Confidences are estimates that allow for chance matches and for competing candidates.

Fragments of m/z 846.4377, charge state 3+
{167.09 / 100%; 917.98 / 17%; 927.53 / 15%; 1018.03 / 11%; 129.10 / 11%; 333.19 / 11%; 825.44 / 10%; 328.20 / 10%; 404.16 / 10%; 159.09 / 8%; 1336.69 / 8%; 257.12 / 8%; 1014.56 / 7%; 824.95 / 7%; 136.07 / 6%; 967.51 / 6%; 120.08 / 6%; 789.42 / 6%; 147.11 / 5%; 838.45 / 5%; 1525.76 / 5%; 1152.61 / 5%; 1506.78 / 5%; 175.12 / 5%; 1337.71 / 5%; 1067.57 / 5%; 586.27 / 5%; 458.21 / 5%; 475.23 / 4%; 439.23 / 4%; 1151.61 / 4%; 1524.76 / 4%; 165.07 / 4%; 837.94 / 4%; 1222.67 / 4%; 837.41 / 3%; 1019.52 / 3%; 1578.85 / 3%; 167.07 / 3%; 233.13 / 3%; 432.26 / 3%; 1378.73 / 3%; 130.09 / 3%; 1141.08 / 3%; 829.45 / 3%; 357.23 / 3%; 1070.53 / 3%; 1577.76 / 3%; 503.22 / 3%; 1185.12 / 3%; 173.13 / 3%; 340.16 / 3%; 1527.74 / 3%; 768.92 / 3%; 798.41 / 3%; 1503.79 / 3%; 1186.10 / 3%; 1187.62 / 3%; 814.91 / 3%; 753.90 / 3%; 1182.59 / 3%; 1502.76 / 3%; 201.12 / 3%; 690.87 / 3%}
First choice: AGQM[+15.9949]VTVWAAGAGVAHSPPSTLVWK - firm
Mass error: +0.6 ppm; Intensity explained: 42%; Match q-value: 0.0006; Protein: Lamin-B2 (LMNB2, Q03252); Species: Homo sapiens; Precursor neutral mass: 2536.291 Da; Order taken from the database: A1-Q3, G11-A12, G13-V14, P18-L22
Assignments: 147.11 [y1], 333.19 [y2], 432.26 [y3], 927.53 [y8], 1014.56 [y9], 1151.61 [y10], 1222.67 [y11], 1378.73 [y13], 1506.78 [y15], 753.90 [y15++], 789.42 [y16++], 824.95 [y17++], 917.98 [y18++], 967.51 [y19++], 1018.03 [y20++], 1067.57 [y21++], 1141.08 [y22++], 257.12 [b3], 404.16 [b4], 503.22 [b5], 129.10 [y1-H2O], 130.09 [y1-NH3], 340.16 [b4-CH4SO], 439.23 [b5-CH4SO], 586.27 [b6-H2O], 475.23 [a5], 159.09 [Imm-W], 1152.61 [y10 isotope]

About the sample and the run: Material from Homo sapiens was analysed. Proteins were subjected to digestion with trypsin. The mass spectrometer used was Orbitrap Fusion Lumos, with HCD as the fragmentation method.